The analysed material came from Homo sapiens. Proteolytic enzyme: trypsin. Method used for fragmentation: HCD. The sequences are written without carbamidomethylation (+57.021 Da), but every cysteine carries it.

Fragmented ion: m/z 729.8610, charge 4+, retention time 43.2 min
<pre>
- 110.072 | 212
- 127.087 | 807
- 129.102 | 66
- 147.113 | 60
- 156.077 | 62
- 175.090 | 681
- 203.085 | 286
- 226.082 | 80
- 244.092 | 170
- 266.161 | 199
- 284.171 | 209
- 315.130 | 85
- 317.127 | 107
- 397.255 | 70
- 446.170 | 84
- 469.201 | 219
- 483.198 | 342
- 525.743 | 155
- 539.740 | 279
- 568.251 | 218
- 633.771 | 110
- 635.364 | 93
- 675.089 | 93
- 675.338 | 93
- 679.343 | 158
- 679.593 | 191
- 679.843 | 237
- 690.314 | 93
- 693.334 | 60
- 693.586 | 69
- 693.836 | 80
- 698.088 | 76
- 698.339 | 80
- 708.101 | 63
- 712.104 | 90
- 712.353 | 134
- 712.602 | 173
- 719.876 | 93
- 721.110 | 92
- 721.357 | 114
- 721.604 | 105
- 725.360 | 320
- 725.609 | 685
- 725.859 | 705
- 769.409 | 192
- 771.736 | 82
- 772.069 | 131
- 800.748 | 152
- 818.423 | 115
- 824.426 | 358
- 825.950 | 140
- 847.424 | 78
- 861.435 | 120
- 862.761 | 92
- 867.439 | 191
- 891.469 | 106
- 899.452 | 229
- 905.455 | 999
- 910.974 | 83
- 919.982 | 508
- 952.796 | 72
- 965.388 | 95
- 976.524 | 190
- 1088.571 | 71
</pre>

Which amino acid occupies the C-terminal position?
Lysine, i.e. K.

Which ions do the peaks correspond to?
147.113 is y1, 284.171 is y2, 397.255 is y3, 635.364 is y5, 719.876 is y11^2, 769.409 is y12^2, 825.950 is y13^2, 891.469 is y14^2, 919.982 is y15^2, 976.524 is y16^2, 1088.571 is y18^2, 771.736 is y19^3, 800.748 is y20^3, 824.426 is y21^3, 867.439 is y22^3, 905.455 is y23^3, 679.343 is y23^4, 712.104 is y24^4, 203.085 is b2, 317.127 is b3, 446.170 is b4, 965.388 is b9, 483.198 is b9^2, 539.740 is b10^2, 568.251 is b11^2, 633.771 is b12^2, 690.314 is b13^2, 129.102 is y1-18, 266.161 is y2-18, 910.974 is y15-18^2, 175.090 is a2, 725.360 is precursor-18^4, 725.609 is precursor-17^4, 226.082 is int(NE-18), 244.092 is int(NE), 315.130 is int(NEA), 110.072 is imm H, 679.593 is y23^4 M+1, 679.843 is y23^4 M+2, 712.353 is y24^4 M+1, 712.602 is y24^4 M+2, 725.859 is precursor-17^4 M+1, 772.069 is y19^3 M+1

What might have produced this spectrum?
AMNEASHSHLGMLVFREEIETHLHK
How sure: 0.99
Not ruled out: none